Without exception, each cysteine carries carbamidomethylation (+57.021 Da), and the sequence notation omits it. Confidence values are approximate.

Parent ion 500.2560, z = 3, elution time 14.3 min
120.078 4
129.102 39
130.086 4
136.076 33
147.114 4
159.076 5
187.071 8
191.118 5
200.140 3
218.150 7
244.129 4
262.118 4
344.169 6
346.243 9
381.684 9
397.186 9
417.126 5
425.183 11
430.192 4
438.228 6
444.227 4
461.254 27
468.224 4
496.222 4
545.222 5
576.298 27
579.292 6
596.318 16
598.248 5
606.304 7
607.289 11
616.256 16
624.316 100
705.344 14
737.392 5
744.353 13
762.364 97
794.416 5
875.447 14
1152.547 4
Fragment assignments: 129.102 [y1-H2O]; 130.086 [y1-NH3]; 136.076 [Y immonium]; 147.114 [y1]; 159.076 [GE-CO internal]; 187.071 [GE internal]; 200.140 [b2]; 218.150 [y2]; 244.129 [DK internal]; 262.118 [FGG internal]; 344.169 [y6-H2O^2]; 346.243 [y3]; 381.684 [y7^2]; 417.126 [GEDD internal]; 425.183 [FGGY internal]; 430.192 [DDKA internal]; 438.228 [y8^2]; 444.227 [b5-NH3]; 461.254 [b5]; 576.298 [y5]; 596.318 [a6]; 606.304 [b6-H2O]; 607.289 [b6-NH3]; 624.316 [b6]; 705.344 [y6]; 737.392 [b7]; 744.353 [y7-H2O]; 762.364 [y7]; 794.416 [b8]; 875.447 [y8]; 1152.547 [y11]
Suggested sequence: KAFGGYLGEDDKAK, probability 99%
Mods: none | Monoisotopic mass: 1497.7464 Da | Share of listed intensity explained: 90% | Bond coverage: 10 of 13 | Species: Sordaria macrospora

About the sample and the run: organism=Sordaria macrospora. Digested with trypsin.